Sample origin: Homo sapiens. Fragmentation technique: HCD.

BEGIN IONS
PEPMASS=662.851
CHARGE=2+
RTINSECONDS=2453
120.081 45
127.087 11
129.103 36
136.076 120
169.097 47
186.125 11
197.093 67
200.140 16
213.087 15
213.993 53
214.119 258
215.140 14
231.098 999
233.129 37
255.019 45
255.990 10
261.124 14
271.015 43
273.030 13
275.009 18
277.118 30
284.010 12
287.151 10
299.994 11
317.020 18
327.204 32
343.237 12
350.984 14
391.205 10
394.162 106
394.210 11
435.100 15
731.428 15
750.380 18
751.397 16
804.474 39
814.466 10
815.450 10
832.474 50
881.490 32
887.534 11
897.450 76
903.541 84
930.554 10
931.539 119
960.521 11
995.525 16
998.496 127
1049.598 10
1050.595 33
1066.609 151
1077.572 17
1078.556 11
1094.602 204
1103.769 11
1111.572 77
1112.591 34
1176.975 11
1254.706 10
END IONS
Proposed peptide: VNLTFRTVYPD
Match confidence: 0.99
Intensity explained: 81%
Residues whose order the peaks leave open: V1-N2, P10-D11
Annotation: 231.098 (y2), 394.162 (y3), 750.380 (y6), 897.450 (y7), 998.496 (y8), 1111.572 (y9), 214.119 (b2), 327.204 (b3), 731.428 (b6), 832.474 (b7), 931.539 (b8), 1094.602 (b9), 213.087 (y2-H2O), 197.093 (b2-NH3), 814.466 (b7-H2O), 815.450 (b7-NH3), 1077.572 (b9-NH3), 186.125 (a2), 804.474 (a7), 903.541 (a8), 1066.609 (a9), 215.140 (internal LT), 233.129 (internal YP-CO), 261.124 (internal YP), 120.081 (Imm-F), 136.076 (Imm-Y)